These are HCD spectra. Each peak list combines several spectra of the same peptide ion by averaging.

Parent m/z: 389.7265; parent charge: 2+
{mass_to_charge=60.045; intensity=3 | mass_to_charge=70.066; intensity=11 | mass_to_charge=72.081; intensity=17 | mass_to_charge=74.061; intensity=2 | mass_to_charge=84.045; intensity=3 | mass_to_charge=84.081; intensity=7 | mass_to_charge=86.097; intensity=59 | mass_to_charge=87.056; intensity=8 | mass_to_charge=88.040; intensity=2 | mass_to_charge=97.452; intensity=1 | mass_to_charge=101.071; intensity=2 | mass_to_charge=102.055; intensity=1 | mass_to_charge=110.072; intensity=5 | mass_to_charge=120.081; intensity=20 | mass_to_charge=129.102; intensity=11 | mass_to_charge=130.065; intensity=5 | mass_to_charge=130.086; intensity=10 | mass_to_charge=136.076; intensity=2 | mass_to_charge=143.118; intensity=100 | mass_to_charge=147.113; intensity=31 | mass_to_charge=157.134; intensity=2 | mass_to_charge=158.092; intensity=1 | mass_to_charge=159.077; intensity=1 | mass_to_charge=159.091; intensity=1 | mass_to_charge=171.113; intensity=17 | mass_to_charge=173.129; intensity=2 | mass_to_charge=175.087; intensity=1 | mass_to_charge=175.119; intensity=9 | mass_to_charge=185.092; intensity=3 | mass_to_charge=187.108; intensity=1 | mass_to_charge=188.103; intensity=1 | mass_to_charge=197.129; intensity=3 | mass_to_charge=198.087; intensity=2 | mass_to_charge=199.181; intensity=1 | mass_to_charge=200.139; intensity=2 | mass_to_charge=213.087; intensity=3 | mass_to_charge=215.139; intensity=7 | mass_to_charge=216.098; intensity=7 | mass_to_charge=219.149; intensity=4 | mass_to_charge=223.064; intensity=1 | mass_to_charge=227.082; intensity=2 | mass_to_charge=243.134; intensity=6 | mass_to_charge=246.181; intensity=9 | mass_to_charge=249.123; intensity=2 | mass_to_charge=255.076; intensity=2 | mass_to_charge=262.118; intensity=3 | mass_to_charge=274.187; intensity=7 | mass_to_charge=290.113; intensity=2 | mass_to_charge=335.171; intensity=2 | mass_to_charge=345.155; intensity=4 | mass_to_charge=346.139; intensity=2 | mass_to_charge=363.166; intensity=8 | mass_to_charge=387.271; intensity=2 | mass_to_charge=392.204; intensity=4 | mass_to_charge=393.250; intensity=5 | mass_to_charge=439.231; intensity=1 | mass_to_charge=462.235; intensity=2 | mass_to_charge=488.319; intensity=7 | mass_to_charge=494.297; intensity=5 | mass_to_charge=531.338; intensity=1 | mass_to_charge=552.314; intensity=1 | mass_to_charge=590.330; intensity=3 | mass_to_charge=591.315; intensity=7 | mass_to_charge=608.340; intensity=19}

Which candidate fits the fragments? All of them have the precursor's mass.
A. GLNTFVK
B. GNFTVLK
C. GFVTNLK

A (GLNTFVK). The matched b and y ions number 6 for A, 1 for B and 1 for C.

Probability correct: 99%
Ions assigned: {"72.081": "imm V", "74.061": "imm T", "84.081": "imm K-NH3", "86.097": "imm L/I", "87.056": "imm N", "120.081": "imm F", "129.102": "y1-H2O", "130.086": "y1-NH3", "143.118": "a2", "147.113": "y1", "171.113": "b2", "188.103": "NT-CO internal", "198.087": "NT-H2O internal", "216.098": "NT internal", "246.181": "y2", "249.123": "TF internal", "345.155": "NTF-H2O internal", "363.166": "NTF internal", "393.250": "y3", "462.235": "NTFV internal", "494.297": "y4", "590.330": "y5-H2O", "591.315": "y5-NH3", "608.340": "y5"}